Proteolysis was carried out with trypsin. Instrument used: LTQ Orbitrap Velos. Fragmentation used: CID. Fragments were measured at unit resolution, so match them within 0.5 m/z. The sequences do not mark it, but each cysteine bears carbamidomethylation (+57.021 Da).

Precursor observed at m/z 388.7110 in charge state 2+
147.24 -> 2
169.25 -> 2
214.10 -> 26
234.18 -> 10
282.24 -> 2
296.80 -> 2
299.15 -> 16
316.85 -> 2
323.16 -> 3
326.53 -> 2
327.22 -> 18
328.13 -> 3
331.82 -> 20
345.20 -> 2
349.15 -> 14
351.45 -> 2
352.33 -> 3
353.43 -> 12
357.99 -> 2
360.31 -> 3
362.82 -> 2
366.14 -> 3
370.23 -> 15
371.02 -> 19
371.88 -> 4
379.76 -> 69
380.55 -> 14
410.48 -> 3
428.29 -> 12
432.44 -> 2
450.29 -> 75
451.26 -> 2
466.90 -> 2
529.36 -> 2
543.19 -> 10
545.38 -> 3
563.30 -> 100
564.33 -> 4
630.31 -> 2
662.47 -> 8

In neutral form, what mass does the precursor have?
Neutral mass: 775.407 Da; formula: (m/z − 1.00728) × 2.

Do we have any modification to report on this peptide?
Negative.

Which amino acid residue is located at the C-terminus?
Lysine [K].

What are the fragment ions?
234.18	y2
349.15	y3
450.29	y4
563.30	y5
282.24	y5^2
662.47	y6
331.82	y6^2
360.31	y7^2
214.10	b3
327.22	b4
428.29	b5
543.19	b6
630.31	b7
545.38	y5-H2O
379.76	prec-H2O^2
451.26	y4 M+1
564.33	y5 M+1

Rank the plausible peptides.
GGVLTDSK
P(correct): 0.99
Alternatives: none

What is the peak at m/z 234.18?
That peak, m/z 234.18, is y2: the last 2 residues (SK), charge 1+.

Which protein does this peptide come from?
Cell wall mannoprotein PIR1-like C-terminal domain-containing protein (BN1708_008106, A0A0G4N0P3), residues 76 to 83 (other genes whose proteins hold it: 1).